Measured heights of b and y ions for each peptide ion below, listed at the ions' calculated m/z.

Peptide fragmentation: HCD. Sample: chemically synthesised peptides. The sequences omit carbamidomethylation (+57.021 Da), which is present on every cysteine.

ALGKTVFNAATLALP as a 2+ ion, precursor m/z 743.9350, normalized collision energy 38
<pre>
pk 116.071 100 <y1>
pk 185.128 45 <b2>
pk 229.155 31 <y2>
pk 242.150 4 <b3>
pk 370.245 5 <b4>
pk 416.240 39 <b8 2+>
pk 451.758 77 <b9 2+>
pk 471.293 9 <b5>
pk 487.277 22 <b10 2+>
pk 537.801 47 <b11 2+>
pk 570.361 17 <b6>
pk 717.429 21 <b7>
pk 831.472 30 <b8>
pk 902.509 29 <b9>
pk 973.547 22 <b10>
pk 1074.594 34 <b11>
pk 1258.715 6 <b13>
</pre>

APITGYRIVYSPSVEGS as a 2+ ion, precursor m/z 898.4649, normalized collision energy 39
<pre>
pk 106.050 39 <y1>
pk 163.071 13 <y2>
pk 169.097 100 <b2>
pk 282.181 16 <b3>
pk 292.114 7 <y3>
pk 383.229 14 <b4>
pk 391.182 4 <y4>
pk 436.753 7 <b8 2+>
pk 440.250 5 <b5>
pk 486.287 6 <b9 2+>
pk 567.819 4 <b10 2+>
pk 575.267 16 <y6>
pk 603.314 7 <b6>
pk 611.335 3 <b11 2+>
pk 662.299 3 <y7>
pk 759.415 43 <b7>
pk 872.499 24 <b8>
pk 971.567 35 <b9>
pk 1134.631 33 <b10>
pk 1221.663 38 <b11>
pk 1318.715 3 <b12>
pk 1356.679 3 <y12>
pk 1405.747 21 <b13>
pk 1413.701 9 <y13>
pk 1504.816 4 <b14>
pk 1514.749 14 <y14>
pk 1627.833 5 <y15>
</pre>

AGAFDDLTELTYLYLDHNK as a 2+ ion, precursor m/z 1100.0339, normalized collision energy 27
<pre>
pk 200.103 29 <b3>
pk 347.171 22 <b4>
pk 398.215 44 <y3>
pk 513.242 45 <y4>
pk 577.225 30 <b6>
pk 626.326 47 <y5>
pk 690.309 34 <b7>
pk 789.389 64 <y6>
pk 869.438 22 <y14 2+>
pk 1033.484 43 <b10>
pk 1036.005 24 <y17 2+>
pk 1065.536 70 <y8>
pk 1134.531 23 <b11>
pk 1166.584 100 <y9>
pk 1279.668 61 <y10>
pk 1408.711 64 <y11>
pk 1410.679 22 <b13>
pk 1509.758 72 <y12>
pk 1622.842 32 <y13>
pk 1852.896 21 <y15>
</pre>

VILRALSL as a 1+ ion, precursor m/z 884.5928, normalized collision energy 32
<pre>
pk 213.160 47 <b2>
pk 326.244 11 <b3>
pk 482.345 100 <b4>
pk 553.382 16 <b5>
pk 559.356 12 <y5>
pk 666.466 19 <b6>
pk 672.440 17 <y6>
pk 753.498 36 <b7>
</pre>

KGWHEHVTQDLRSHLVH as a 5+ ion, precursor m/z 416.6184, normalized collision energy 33
<pre>
pk 156.077 100 <y1>
pk 169.101 1 <y4 3+>
pk 184.618 2 <y3 2+>
pk 255.145 15 <y2>
pk 287.840 45 <y7 3+>
pk 368.229 5 <y3>
pk 388.185 6 <b6 2+>
pk 431.256 8 <y7 2+>
pk 437.720 2 <b7 2+>
pk 481.260 2 <y12 3+>
pk 488.243 2 <b8 2+>
pk 488.770 3 <y8 2+>
pk 509.262 2 <b4>
pk 552.799 2 <y9 2+>
pk 603.323 3 <y10 2+>
pk 652.857 2 <y11 2+>
pk 721.387 4 <y12 2+>
pk 775.363 1 <b6>
</pre>

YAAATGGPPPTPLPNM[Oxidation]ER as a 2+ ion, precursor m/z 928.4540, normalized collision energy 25
<pre>
pk 175.119 5 <y1>
pk 235.108 7 <b2>
pk 304.162 3 <y2>
pk 306.145 17 <b3>
pk 377.182 5 <b4>
pk 478.230 8 <b5>
pk 535.251 4 <b6>
pk 535.769 3 <y9 2+>
pk 584.295 10 <y10 2+>
pk 592.273 14 <b7>
pk 632.821 100 <y11 2+>
pk 661.332 17 <y12 2+>
pk 662.293 49 <y5>
pk 689.325 8 <b8>
pk 689.843 5 <y13 2+>
pk 740.367 9 <y14 2+>
pk 775.885 7 <y15 2+>
pk 786.378 3 <b9>
pk 811.404 12 <y16 2+>
pk 872.429 33 <y7>
pk 984.479 10 <b11>
pk 1070.530 16 <y9>
pk 1167.583 31 <y10>
pk 1194.615 15 <b13>
pk 1264.635 48 <y11>
pk 1321.657 16 <y12>
pk 1378.678 29 <y13>
pk 1479.726 11 <y14>
</pre>

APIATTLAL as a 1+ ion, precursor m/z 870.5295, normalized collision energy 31
<pre>
pk 169.097 28 <b2>
pk 282.181 100 <b3>
pk 353.218 67 <b4>
pk 454.266 35 <b5>
pk 555.314 30 <b6>
pk 668.398 46 <b7>
pk 739.435 25 <b8>
</pre>

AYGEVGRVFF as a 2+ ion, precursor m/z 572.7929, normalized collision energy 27
<pre>
pk 166.086 12 <y1>
pk 235.108 25 <b2>
pk 292.129 11 <b3>
pk 313.155 12 <y2>
pk 362.711 1 <y6 2+>
pk 367.185 2 <b7 2+>
pk 416.719 2 <b8 2+>
pk 421.172 8 <b4>
pk 520.240 2 <b5>
pk 537.274 5 <y9 2+>
pk 568.324 2 <y4>
pk 625.346 36 <y5>
pk 724.414 36 <y6>
pk 733.363 4 <b7>
pk 832.431 14 <b8>
pk 853.457 10 <y7>
pk 910.478 100 <y8>
pk 979.500 8 <b9>
pk 1073.542 2 <y9>
</pre>

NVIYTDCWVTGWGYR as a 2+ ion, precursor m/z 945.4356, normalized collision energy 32
<pre>
pk 175.119 12 <y1>
pk 214.119 100 <b2>
pk 327.203 46 <b3>
pk 338.182 5 <y2>
pk 395.204 24 <y3>
pk 490.266 2 <b4>
pk 581.283 7 <y4>
pk 638.305 24 <y5>
pk 739.352 47 <y6>
pk 838.421 31 <y7>
pk 1024.500 22 <y8>
pk 1184.531 39 <y9>
pk 1299.557 29 <y10>
pk 1400.605 48 <y11>
pk 1563.669 55 <y12>
pk 1676.753 16 <y13>
</pre>

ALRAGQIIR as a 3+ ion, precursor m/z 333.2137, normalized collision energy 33
<pre>
pk 175.119 100 <y1>
pk 185.128 7 <b2>
pk 235.148 3 <b5 2+>
pk 288.203 84 <y2>
pk 299.177 3 <b6 2+>
pk 341.230 20 <b3>
pk 401.287 60 <y3>
pk 407.256 49 <y7 2+>
pk 412.267 6 <b4>
pk 463.798 57 <y8 2+>
pk 469.288 33 <b5>
pk 529.346 6 <y4>
pk 586.367 9 <y5>
pk 597.347 34 <b6>
pk 657.404 20 <y6>
</pre>

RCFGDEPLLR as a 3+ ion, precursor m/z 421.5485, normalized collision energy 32
<pre>
pk 175.119 27 <y1>
pk 249.674 34 <y4 2+>
pk 261.118 1 <b4 2+>
pk 288.203 30 <y2>
pk 317.139 19 <b2>
pk 401.287 47 <y3>
pk 464.207 17 <b3>
pk 498.340 100 <y4>
pk 521.229 22 <b4>
pk 627.382 5 <y5>
pk 636.256 94 <b5>
pk 742.409 2 <y6>
pk 765.298 16 <b6>
</pre>